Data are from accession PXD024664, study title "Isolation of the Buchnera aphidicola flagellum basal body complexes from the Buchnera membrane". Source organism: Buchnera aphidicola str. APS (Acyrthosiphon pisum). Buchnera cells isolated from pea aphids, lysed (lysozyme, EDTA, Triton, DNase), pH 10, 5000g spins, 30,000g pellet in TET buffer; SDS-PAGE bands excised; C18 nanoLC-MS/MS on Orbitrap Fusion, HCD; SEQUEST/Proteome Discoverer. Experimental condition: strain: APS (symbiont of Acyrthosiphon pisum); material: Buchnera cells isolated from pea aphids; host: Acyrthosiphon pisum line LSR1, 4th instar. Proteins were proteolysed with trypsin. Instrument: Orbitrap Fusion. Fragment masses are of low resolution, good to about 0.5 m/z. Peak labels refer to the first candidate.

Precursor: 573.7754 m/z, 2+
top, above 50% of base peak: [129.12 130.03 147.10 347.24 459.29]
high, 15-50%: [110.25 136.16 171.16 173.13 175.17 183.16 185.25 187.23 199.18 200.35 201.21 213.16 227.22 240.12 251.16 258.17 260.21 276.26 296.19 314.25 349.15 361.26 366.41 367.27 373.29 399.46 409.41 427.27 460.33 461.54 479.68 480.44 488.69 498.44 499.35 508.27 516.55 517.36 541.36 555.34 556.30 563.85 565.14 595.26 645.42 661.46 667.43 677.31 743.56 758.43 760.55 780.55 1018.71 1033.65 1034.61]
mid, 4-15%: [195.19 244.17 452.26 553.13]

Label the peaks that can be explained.
| m/z | ion |
|---|---|
| 147.10 | y1 |
| 276.26 | y2 |
| 667.43 | y5 |
| 780.55 | y6 |
| 459.29 | y7++ |
| 367.27 | b3 |
| 595.26 | b5 |
| 758.43 | b6 |
| 129.12 | y1-H2O |
| 213.16 | b2-NH3 |
| 349.15 | b3-H2O |
| 452.26 | a4 |
| 565.14 | precursor-H2O++ |
| 110.25 | H immonium |
| 136.16 | Y immonium |

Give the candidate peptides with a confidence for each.
NDHLDYIEK
Reliability: very strong, 99%

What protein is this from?
Mannitol-1-phosphate 5-dehydrogenase (mtlD, P57634), residues 267 to 275.

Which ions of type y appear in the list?
y1, y2, y5, y6 and y7.

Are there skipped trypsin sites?
The peptide contains none.